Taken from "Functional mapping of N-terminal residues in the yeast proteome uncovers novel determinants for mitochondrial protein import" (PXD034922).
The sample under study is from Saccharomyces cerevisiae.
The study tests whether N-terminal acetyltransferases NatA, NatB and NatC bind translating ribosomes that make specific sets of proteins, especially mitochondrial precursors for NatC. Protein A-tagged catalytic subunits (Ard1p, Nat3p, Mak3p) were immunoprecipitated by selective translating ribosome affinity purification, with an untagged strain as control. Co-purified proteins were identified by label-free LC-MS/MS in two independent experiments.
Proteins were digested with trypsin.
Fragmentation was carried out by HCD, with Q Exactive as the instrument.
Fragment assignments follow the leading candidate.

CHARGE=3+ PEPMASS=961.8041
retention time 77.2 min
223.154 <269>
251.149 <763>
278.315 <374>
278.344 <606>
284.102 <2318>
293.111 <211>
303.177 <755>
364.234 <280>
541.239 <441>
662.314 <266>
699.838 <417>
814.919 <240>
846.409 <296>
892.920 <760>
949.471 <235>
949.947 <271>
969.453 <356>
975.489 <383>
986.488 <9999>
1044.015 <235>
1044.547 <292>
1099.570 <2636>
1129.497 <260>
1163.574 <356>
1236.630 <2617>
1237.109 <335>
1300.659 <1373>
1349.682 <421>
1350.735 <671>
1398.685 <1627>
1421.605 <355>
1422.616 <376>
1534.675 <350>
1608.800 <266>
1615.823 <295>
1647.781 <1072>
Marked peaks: no assignments
ID: not identified